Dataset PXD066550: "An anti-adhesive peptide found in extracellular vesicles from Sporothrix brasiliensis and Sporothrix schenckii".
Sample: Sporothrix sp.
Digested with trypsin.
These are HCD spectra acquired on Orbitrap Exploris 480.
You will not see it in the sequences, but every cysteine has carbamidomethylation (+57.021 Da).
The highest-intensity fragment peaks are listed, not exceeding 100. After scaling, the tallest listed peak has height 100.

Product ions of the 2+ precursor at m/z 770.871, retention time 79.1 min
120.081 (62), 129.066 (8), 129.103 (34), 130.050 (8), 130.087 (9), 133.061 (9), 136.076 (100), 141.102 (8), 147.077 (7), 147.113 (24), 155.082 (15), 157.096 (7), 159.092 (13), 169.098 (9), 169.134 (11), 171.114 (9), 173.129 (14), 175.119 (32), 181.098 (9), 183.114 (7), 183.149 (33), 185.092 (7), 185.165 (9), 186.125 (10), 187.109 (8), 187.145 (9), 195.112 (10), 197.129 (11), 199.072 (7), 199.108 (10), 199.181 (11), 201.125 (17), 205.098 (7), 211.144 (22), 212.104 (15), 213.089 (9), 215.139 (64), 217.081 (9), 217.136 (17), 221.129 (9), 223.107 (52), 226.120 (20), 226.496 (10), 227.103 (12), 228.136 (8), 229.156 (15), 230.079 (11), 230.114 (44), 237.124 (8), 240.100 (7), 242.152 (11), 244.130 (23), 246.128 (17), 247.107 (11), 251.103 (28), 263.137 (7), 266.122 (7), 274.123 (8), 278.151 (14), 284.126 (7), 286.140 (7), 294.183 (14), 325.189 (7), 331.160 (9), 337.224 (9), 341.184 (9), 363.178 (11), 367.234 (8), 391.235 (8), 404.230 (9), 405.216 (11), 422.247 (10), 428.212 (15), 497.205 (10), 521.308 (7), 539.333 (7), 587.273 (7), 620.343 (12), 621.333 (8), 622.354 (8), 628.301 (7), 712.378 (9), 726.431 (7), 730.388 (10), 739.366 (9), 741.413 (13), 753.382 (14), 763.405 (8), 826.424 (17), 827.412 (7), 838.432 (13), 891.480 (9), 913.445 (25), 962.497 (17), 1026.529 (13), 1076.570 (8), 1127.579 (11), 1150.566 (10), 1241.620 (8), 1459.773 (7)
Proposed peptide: SYYTLSASM(+15.99)VQFK (prob. 0.99)
Formula: C70H105N15O22S
Calculated mass: 1539.7279 Da
Precursor neutral mass: 1539.727 Da
Annotated peaks:
| m/z | ion |
|---|---|
| 120.081 | imm F |
| 129.103 | y1-H2O+ |
| 130.087 | y1-NH3+ |
| 136.076 | imm Y |
| 147.113 | y1+ |
| 223.107 | a2+ |
| 251.103 | b2+ |
| 294.183 | y2+ |
| 404.230 | y3-H2O+ |
| 405.216 | y3-NH3+ |
| 422.247 | y3+ |
| 497.205 | b4-H2O+ |
| 521.308 | y4+ |
| 628.301 | b5+ |
| 826.424 | y7+ |
| 913.445 | y8+ |
| 1026.529 | y9+ |
| 1127.579 | y10+ |